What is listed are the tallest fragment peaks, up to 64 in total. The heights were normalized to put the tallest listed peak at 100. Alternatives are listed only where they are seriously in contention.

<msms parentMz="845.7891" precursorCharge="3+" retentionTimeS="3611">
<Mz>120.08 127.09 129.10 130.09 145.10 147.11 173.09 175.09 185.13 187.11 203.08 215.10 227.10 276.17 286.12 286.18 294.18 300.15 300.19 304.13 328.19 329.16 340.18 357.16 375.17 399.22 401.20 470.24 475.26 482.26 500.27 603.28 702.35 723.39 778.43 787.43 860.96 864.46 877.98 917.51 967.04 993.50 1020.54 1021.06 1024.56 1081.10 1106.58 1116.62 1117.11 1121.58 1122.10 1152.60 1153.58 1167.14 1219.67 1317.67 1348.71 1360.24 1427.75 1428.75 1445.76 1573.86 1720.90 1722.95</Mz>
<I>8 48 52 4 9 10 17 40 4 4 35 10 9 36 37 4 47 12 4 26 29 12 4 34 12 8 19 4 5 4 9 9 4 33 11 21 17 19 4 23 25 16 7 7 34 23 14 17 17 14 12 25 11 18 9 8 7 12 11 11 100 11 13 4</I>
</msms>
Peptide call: AMTALDVIFKPELLEGIREDFK (high, 99%)
PTMs: none; Calculated mass: 2534.3454 Da; Precursor error: +0.0 ppm; Matched intensity: 84%; Cleavages seen: 16 of 21; Protein match: Xaa-Arg dipeptidase (PM20D2, Q8IYS1); Order taken from the database: A1-M2, G16-D20
Labelled peaks:
m/z 147.11: y1
m/z 294.18: y2
m/z 864.46: y7
m/z 993.50: y8
m/z 1106.58: y9
m/z 1219.67: y10
m/z 1348.71: y11
m/z 1445.76: y12
m/z 723.39: y12^2
m/z 1573.86: y13
m/z 787.43: y13^2
m/z 1720.90: y14
m/z 860.96: y14^2
m/z 917.51: y15^2
m/z 967.04: y16^2
m/z 1024.56: y17^2
m/z 1081.10: y18^2
m/z 1116.62: y19^2
m/z 1167.14: y20^2
m/z 203.08: b2
m/z 304.13: b3
m/z 375.17: b4
m/z 603.28: b6
m/z 702.35: b7
m/z 1121.58: b20^2
m/z 129.10: y1-H2O
m/z 130.09: y1-NH3
m/z 276.17: y2-H2O
m/z 1427.75: y12-H2O
m/z 778.43: y13-H2O^2
m/z 286.12: b3-H2O
m/z 357.16: b4-H2O
m/z 470.24: b5-H2O
m/z 175.09: a2
m/z 145.10: TA-CO internal
m/z 173.09: TA internal
m/z 185.13: AL internal
m/z 187.11: DV-CO internal
m/z 215.10: DV internal
m/z 227.10: PE internal
m/z 286.18: TAL internal
m/z 300.15: ALD internal
m/z 328.19: LDV internal
m/z 340.18: PEL internal
m/z 399.22: ALDV internal
m/z 401.20: TALD internal
m/z 475.26: DVIF internal
m/z 120.08: F immonium
m/z 1428.75: y12-H2O 13C

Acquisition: The sample is from Homo sapiens. Fragmentation mode: HCD.